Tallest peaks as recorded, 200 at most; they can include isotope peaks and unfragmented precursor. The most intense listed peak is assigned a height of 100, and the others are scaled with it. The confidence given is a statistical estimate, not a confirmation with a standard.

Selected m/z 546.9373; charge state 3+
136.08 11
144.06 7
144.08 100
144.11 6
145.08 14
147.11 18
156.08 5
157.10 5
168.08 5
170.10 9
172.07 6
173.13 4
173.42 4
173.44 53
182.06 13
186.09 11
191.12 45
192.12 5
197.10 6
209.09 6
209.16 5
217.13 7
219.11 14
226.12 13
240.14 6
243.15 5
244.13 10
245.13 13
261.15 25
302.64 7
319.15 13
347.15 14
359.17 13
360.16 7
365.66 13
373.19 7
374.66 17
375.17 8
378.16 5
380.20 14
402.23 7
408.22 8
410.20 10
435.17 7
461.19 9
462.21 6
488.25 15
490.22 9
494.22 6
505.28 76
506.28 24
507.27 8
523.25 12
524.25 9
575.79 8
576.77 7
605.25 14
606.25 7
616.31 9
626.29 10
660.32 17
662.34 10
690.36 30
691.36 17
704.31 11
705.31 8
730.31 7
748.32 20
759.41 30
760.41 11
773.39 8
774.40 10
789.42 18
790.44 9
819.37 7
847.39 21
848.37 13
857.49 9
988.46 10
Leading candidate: AFNGVDYVIHAAAM(+31.99)K, 0.35
Precursor neutral mass: 1637.790 Da
Fragment assignments: 147.11 is y1 | 523.25 is y5 | 660.32 is y6 | 773.39 is y7 | 575.79 is y10 2+ | 219.11 is b2 | 616.31 is y11-H2O 2+ | 191.12 is a2 | 136.08 is Imm-Y | 192.12 is a2 isotope

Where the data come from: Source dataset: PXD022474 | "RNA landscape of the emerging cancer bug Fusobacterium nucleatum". Sample organism: Fusobacterium nucleatum subsp. nucleatum ATCC 23726. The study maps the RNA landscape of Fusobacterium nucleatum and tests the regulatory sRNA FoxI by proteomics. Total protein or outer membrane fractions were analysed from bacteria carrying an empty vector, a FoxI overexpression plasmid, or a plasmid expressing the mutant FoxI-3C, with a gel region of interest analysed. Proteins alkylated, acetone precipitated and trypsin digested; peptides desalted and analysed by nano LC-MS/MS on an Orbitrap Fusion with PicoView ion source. The sample: strain: ATCC 23726. The proteins had been digested by trypsin. The mass spectrometer used was Orbitrap Fusion, with HCD as the fragmentation method.